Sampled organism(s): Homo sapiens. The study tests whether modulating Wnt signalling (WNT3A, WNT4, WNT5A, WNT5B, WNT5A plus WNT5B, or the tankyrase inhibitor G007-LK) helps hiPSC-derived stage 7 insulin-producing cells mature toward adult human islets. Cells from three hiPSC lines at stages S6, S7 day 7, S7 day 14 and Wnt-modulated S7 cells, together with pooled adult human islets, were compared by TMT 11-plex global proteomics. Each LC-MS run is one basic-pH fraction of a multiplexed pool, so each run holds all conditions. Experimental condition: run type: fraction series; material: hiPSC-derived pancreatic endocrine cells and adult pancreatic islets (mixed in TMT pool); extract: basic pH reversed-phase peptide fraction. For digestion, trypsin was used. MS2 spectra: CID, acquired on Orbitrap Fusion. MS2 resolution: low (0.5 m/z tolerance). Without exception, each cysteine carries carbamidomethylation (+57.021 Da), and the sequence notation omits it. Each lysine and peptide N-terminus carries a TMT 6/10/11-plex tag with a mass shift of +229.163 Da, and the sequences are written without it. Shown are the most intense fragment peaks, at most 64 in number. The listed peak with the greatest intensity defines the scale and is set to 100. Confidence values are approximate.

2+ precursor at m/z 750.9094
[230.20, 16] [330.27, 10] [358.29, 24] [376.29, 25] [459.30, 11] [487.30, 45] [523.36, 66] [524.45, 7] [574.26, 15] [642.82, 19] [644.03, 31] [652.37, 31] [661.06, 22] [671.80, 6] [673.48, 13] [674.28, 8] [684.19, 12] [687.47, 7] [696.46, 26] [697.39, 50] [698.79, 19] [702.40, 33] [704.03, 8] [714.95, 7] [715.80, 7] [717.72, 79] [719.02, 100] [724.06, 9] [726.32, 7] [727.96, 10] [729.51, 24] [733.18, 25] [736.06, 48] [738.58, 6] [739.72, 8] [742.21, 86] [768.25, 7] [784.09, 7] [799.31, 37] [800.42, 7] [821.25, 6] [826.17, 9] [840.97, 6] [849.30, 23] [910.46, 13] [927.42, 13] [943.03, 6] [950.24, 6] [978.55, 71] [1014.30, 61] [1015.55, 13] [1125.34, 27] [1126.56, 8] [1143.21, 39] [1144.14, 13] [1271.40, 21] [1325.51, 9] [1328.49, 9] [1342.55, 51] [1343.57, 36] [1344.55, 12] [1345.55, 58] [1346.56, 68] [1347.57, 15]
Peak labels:
mz,ion
742.21,prec-H2O²⁺
978.55,b6
523.36,y2
1014.30,y6
487.30,b2
799.31,y4
702.40,b4
652.37,y3
376.29,y1
358.29,b1 or y1-H2O
849.30,b5
574.26,b3
910.46,y5-NH3
927.42,y5
459.30,a2
330.27,a1
524.45,y2 iso1
800.42,y4 iso1
ID: QESQFEFK [confident, 99%]
Modified residues: only the fixed ones | Formula: C63[13C]8H107N13[15N]2O20 | Theoretical neutral mass: 1499.8026 Da | Mass error: +1.1 ppm | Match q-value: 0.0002 | Source protein: Membrane-associated guanylate kinase, WW and PDZ domain-containing protein 1 (MAGI1, Q96QZ7) | Residues: 1133-1140 | Measured neutral mass: 1499.804 Da